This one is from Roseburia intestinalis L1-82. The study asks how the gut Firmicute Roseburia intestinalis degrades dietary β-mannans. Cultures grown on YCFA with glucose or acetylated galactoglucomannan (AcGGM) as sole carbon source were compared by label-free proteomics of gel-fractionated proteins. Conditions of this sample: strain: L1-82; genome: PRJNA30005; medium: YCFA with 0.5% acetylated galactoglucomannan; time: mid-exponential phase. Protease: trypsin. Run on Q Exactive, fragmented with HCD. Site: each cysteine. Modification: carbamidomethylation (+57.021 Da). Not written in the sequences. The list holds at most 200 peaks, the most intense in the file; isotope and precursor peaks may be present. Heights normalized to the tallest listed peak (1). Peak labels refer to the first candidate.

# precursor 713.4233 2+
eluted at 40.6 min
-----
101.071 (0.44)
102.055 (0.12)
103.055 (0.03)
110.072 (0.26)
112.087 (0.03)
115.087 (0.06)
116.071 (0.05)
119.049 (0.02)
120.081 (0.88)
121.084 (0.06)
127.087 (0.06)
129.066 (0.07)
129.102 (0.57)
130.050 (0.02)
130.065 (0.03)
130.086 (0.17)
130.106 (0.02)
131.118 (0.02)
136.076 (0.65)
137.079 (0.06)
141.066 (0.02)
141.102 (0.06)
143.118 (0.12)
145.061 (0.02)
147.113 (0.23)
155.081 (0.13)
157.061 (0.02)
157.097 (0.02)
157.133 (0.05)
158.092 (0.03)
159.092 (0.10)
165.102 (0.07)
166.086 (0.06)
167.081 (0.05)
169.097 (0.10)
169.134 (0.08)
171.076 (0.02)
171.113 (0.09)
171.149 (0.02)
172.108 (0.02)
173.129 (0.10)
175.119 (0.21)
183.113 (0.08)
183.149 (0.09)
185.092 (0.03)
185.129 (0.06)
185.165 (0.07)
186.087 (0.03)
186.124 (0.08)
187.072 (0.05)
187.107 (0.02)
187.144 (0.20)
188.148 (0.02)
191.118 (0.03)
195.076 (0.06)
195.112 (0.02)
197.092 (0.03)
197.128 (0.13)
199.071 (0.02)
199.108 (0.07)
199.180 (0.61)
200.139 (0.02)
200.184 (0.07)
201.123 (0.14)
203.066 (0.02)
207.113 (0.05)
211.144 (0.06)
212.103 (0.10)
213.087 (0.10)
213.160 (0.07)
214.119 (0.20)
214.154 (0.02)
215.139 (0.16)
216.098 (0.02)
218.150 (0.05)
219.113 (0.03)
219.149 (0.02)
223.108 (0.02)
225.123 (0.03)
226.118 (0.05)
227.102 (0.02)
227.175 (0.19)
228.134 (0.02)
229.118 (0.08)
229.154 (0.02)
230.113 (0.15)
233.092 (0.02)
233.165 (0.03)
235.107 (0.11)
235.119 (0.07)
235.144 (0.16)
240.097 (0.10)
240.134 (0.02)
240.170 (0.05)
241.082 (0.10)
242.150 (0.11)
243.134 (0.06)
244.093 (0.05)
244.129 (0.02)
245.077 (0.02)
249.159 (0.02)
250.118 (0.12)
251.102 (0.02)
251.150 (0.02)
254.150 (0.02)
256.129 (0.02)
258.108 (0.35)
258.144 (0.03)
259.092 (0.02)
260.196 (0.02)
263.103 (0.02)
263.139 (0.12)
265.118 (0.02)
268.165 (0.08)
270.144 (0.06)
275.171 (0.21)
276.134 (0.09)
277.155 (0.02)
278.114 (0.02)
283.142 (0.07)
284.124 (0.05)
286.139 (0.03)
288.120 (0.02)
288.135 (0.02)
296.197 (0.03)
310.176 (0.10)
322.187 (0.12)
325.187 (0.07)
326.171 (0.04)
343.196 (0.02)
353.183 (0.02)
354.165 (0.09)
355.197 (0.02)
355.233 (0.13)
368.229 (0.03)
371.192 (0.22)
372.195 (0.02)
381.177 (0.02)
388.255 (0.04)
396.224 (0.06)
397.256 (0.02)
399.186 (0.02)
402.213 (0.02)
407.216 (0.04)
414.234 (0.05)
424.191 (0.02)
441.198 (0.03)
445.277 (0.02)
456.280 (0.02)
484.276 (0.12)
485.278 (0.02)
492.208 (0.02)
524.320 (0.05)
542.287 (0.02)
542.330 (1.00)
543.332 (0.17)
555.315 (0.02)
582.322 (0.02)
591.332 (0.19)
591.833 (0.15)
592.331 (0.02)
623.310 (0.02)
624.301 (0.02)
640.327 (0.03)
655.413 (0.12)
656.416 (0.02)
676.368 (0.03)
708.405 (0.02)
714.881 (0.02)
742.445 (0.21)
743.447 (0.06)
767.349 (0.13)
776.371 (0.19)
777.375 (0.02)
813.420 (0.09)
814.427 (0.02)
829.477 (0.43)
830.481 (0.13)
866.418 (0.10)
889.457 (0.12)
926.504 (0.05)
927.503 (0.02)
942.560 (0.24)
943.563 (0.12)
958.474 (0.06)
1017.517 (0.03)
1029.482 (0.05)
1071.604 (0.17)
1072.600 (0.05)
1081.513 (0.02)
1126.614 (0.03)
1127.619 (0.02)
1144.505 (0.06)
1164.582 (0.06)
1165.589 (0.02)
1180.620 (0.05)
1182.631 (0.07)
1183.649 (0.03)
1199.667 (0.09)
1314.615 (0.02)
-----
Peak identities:
ion	m/z
y1+ +K	147.113
y2+ +A	218.150
y3+ +G	275.171
y4+ +I	388.255
y5+ +G	445.277
y6+ +P	542.330
y7+ +L	655.413
y8+ +S	742.445
y9+ +S	829.477
y10+ +L	942.560
y11+ +E	1071.604
y12+ +Q	1199.667
b2+ +LI	227.175
b3+ +Q	355.233
b4+ +E	484.276
y1-H2O+	129.102
y1-NH3+	130.086
y2-H2O+	200.139
y2-NH3+	201.123
y3-NH3+	258.144
y12-NH3+	1182.631
y12-H2O++	591.332
a2+	199.180
a4+	456.280
internal-GIG	228.134
internal-IGA	242.150
internal-LPG	268.165
internal-PGIG	325.187
internal-IQE-H2O	353.183
internal-SLPG	355.197
internal-IQE	371.192
internal-PGIGA	396.224
imm. Q	101.071
imm. E	102.055
a2+ isotope	200.184
internal-IQE isotope	372.195
b4+ isotope	485.278
y6+ isotope	543.332
y12-H2O++ isotope	591.833
y12-H2O++ 2nd isotope	592.331
y7+ isotope	656.416
y8+ isotope	743.447
y9+ isotope	830.481
y10+ isotope	943.563
y11+ isotope	1072.600
Proposed sequence: LIQELSSLPGIGAK [99%]
Modified residues: none | Elemental formula: C64H112N16O20 | Monoisotopic mass: 1424.8239 Da | Error: +5.7 ppm | Matched intensity: 41% | Bond coverage: 12 of 13 | Observed mass: 1424.832 Da | Order not shown by the fragments: none